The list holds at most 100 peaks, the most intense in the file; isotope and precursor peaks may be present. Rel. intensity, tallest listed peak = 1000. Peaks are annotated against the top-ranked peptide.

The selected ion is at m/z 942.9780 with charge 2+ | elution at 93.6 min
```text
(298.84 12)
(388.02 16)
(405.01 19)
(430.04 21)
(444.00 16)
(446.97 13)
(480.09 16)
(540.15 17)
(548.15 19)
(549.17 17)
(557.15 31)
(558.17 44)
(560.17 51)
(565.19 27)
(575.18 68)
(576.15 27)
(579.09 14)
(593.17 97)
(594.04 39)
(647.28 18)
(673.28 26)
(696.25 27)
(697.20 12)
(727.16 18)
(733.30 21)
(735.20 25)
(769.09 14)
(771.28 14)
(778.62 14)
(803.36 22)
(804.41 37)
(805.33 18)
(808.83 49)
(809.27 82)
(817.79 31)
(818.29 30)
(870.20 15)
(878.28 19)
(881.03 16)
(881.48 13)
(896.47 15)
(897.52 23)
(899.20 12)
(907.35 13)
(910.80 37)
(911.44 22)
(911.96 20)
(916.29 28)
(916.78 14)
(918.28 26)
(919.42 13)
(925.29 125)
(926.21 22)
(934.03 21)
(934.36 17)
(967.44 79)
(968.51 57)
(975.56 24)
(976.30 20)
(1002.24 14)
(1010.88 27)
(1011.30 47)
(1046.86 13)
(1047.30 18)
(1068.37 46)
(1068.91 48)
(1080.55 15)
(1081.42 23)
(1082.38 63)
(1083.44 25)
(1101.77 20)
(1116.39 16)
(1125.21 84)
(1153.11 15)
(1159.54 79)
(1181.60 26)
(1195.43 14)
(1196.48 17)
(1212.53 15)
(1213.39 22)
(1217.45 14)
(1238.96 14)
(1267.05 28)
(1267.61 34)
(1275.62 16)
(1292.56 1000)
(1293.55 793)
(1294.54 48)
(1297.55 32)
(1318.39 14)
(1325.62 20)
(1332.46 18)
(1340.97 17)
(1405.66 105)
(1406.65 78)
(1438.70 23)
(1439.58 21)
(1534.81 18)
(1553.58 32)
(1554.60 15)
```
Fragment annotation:
* 430.04 = y4-17
* 560.17 = y5
* 565.19 = a5
* 575.18 = b5-18
* 593.17 = b5
* 594.04 = b5+i
* 803.36 = b7
* 804.41 = y7
* 805.33 = y7+i
* 809.27 = y14-18(2+) or y14-17(2+)
* 918.28 = b8
* 919.42 = b8+i
* 934.03 = precursor-18(2+)
* 967.44 = y8
* 968.51 = y8+i
* 1081.42 = b9
* 1082.38 = y9
* 1083.44 = y9+i
* 1292.56 = y11
* 1293.55 = y11+i
* 1297.55 = a11
* 1405.66 = y12
* 1406.65 = y12+i
* 1438.70 = b12
* 1439.58 = b12+i
* 1553.58 = b13
* 1554.60 = b13+i
Peptide call: YSTQLPLDYMILDNAK
Chance of being right: 45%
Competing matches: YSTQLPLDYMLLDNAK (45%)
Mass alone cannot separate the I and L versions.

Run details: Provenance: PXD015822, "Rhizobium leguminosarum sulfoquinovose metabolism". Biological source: Rhizobium cf. leguminosarum. The sample: material: whole cell lysate; treatment: sulfoquinovose. The enzyme used for digestion was trypsin. The peptide ions were fragmented by CID; the mass spectrometer was LTQ Orbitrap Elite. Fragments were measured at unit resolution, so match them within 0.5 m/z.